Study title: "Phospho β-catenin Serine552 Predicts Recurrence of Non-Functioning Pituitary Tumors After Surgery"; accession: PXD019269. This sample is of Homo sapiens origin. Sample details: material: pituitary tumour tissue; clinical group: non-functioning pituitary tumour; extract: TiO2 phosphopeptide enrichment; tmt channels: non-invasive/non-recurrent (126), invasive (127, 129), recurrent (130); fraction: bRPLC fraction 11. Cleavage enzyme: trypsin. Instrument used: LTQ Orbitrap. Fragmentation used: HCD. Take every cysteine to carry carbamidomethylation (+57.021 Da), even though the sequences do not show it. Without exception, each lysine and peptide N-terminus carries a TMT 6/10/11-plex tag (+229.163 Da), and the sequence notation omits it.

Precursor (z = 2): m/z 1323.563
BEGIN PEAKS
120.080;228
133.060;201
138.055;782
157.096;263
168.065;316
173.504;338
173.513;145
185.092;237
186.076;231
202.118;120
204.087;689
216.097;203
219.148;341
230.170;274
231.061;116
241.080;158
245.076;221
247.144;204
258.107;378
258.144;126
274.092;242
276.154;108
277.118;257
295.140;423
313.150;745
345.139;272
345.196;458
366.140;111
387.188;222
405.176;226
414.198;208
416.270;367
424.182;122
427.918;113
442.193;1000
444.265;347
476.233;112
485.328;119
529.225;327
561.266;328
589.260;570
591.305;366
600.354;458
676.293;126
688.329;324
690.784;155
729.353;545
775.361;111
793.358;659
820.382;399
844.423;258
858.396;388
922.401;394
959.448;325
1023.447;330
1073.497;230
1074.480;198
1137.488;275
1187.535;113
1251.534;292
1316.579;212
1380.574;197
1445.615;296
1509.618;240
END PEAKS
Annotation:
  133.060 y1
  820.382 y7
  345.196 b1
  444.265 b2
  591.305 b3
  793.358 b5
  922.401 b6
  1023.447 b7
  1137.488 b8
  1251.534 b9
  1380.574 b10
  1509.618 b11
  959.448 b7-CH4SO
  1073.497 b8-CH4SO
  1187.535 b9-CH4SO
  1316.579 b10-CH4SO
  1445.615 b11-CH4SO
  416.270 a2
  295.140 internal-PSQ-H2O
  313.150 internal-PSQ
  345.139 internal-ETN
  405.176 internal-QEF
  442.193 internal-PSQE
  589.260 internal-PSQEF
  688.329 internal-PSQEFV
  120.080 imm F
  230.170 whole tag
Likeliest peptide: DVM[Oxidation]SDETNNEETESPSQEFVN - confident, 99%
Modified residues: oxidation on M3; Formula: C104[13C]4H165N26[15N]O48S; Monoisotopic mass: 2645.1126 Da; Backbone bonds with an ion: 12 of 20; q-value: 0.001; Neutral mass: 2645.111 Da; Peptide ends: one end was not made by the enzyme; Stretches of unproven order: S4-D5, T12-S14, P15-V20